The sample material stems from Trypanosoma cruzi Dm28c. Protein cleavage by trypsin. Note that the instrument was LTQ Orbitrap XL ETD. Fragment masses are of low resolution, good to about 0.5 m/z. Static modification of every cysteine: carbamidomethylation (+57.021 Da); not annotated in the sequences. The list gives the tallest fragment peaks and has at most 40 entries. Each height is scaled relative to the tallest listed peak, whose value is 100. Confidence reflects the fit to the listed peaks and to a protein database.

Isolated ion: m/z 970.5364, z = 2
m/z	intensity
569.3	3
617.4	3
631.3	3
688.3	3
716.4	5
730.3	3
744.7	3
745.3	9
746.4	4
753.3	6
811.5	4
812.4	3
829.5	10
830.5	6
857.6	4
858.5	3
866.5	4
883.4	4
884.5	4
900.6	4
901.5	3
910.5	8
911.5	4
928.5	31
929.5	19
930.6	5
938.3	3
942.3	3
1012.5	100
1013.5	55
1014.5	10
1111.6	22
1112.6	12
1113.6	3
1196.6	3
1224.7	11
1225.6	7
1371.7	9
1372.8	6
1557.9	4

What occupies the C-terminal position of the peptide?
That is lysine (K).

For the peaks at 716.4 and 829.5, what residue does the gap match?
The gap equals 113.1 and corresponds to leucine or isoleucine (L/I), which has a residue mass of 113.1.

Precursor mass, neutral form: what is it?
Take the m/z, subtract 1.00728, multiply what remains by 2, and you get 1939.058 Da.

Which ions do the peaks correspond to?
y6 = 617.4 | y8 +GA = 745.3 | y11 +PGI = 1012.5 | y12 +V = 1111.6 | y13 +L = 1224.7 | y14 +F = 1371.7 | y15 +W = 1557.9 | b5 = 569.3 | b6 +F = 716.4 | b7 +L = 829.5 | b8 +V = 928.5 | b7-H2O = 811.5 | b8-H2O = 910.5 | a8 = 900.6 | y8 13C = 746.4 | b7 13C = 830.5 | b8 13C = 929.5 | y11 13C = 1013.5 | y12 13C = 1112.6 | y13 13C = 1225.6 | y14 13C = 1372.8

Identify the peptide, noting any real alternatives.
APTLWFLVPGIGAQGGDLK, 99%